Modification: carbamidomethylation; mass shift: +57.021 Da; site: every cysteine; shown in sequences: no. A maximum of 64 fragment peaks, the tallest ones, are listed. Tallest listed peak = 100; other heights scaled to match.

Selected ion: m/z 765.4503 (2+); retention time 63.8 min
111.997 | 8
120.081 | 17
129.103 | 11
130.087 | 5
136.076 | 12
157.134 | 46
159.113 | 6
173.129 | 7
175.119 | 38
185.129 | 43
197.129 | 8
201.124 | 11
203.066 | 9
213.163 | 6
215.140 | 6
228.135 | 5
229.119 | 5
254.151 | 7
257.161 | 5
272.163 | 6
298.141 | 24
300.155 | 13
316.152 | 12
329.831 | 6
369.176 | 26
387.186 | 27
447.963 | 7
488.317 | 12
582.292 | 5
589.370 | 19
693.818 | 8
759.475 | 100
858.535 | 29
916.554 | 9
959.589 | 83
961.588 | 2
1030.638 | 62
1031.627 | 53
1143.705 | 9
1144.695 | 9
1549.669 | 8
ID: ALDSLATVGLTTLVR
Confidence: 0.99
Mods: none | Calculated mass: 1528.8825 Da | Error: +2.3 ppm | Share of listed intensity explained: 76% | Bonds covered: 10 of 14 | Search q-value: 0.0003
Assignments: [(175.119, "y1"), (488.317, "y4"), (589.370, "y5"), (759.475, "y7"), (858.535, "y8"), (959.589, "y9"), (1030.638, "y10"), (1143.705, "y11"), (185.129, "b2"), (300.155, "b3"), (387.186, "b4"), (257.161, "y2-NH3"), (369.176, "b4-H2O"), (157.134, "a2"), (272.163, "a3"), (173.129, "internal-SL-CO"), (197.129, "internal-LT-H2O"), (201.124, "internal-SL"), (203.066, "internal-DS"), (215.140, "internal-LT"), (229.119, "internal-LD"), (298.141, "internal-LDS-H2O"), (316.152, "internal-LDS")]

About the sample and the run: The sample: organism: Treponema pedis; material: cell pellet. Cleaved with trypsin. MS used: Q Exactive.